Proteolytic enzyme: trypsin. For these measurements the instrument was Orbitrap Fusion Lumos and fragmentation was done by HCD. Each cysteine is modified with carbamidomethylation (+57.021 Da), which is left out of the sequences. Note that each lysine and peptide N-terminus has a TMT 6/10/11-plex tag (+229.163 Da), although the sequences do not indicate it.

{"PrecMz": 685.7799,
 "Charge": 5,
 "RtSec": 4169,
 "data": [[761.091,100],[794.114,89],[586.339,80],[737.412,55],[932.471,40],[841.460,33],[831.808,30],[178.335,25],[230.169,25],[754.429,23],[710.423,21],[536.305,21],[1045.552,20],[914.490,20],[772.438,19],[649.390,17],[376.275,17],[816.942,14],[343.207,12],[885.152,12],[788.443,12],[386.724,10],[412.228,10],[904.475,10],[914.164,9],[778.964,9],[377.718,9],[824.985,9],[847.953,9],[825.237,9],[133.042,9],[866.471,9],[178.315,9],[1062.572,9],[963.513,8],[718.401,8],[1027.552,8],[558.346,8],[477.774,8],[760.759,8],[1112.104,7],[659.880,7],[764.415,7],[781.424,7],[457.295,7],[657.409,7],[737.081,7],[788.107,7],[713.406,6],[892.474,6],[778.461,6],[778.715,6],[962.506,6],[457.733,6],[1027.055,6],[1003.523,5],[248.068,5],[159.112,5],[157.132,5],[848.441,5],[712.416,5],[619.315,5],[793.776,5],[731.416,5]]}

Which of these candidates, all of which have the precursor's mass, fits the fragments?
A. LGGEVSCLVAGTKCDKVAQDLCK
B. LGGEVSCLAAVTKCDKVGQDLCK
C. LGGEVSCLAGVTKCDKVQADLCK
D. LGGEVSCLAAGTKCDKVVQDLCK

Best fit: A
Matching b and y ions: 23 for A, 14 for B, 20 for C and 14 for D.

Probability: 99%
Peaks accounted for: 133.04 is imm. C(cam); 230.17 is tag ion; 248.07 is internal SC; 376.28 is y1; 457.30 is b3; 536.31 is y2; 558.35 is a4; 586.34 is b4; 649.39 is y3; 710.42 is y8 2+; 718.40 is y12 3+; 737.41 is y13 3+; 754.43 is b6-H2O; 761.09 is y14 3+; 764.42 is y4; 772.44 is b6; 788.44 is b16 3+; 794.11 is y15 3+; 831.81 is y16 3+; 847.95 is y10 2+; 885.15 is y17 3+; 892.47 is y5; 904.48 is a7; 914.16 is y18 3+; 932.47 is b7; 963.51 is y6; 1003.52 is b15 2+; 1027.55 is b8-H2O; 1045.55 is b8; 1062.57 is y7